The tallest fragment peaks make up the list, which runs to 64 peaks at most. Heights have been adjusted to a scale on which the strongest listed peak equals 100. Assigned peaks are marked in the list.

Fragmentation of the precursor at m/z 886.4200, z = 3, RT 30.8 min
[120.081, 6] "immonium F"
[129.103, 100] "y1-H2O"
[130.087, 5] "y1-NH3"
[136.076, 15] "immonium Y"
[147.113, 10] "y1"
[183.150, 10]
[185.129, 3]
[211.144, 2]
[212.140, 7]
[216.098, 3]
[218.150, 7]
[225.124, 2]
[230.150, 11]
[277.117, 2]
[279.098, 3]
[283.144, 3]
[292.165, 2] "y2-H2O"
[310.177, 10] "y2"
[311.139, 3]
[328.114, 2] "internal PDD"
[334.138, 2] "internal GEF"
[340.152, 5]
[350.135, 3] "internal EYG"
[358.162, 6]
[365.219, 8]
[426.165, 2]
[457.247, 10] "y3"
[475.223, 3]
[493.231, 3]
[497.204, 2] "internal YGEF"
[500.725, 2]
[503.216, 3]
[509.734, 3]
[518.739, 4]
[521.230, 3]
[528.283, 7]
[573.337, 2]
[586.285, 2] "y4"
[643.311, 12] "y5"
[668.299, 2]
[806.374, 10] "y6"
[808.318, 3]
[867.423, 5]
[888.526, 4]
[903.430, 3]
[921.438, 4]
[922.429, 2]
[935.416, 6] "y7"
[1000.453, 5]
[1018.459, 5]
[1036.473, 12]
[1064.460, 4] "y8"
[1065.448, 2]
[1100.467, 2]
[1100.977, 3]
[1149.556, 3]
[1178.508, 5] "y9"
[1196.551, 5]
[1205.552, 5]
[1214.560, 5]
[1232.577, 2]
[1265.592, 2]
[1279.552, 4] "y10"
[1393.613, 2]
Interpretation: [Acetyl]-KPIWTRNPDDITNEEYGEFYK
Posterior probability: 0.99
Runners-up: none
Theoretical neutral mass: 2656.2445 Da
Mass error: -2.4 ppm
Bonds covered: 10 of 20
Source protein: Heat shock protein HSP 90-alpha (HSP90AA1, P07900)
Protein positions: 294-314
Neutral mass: 2656.238 Da

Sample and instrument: The specimen is from Homo sapiens. Conditions of this sample: material: ejaculated spermatozoa. Fragment ions were generated by HCD.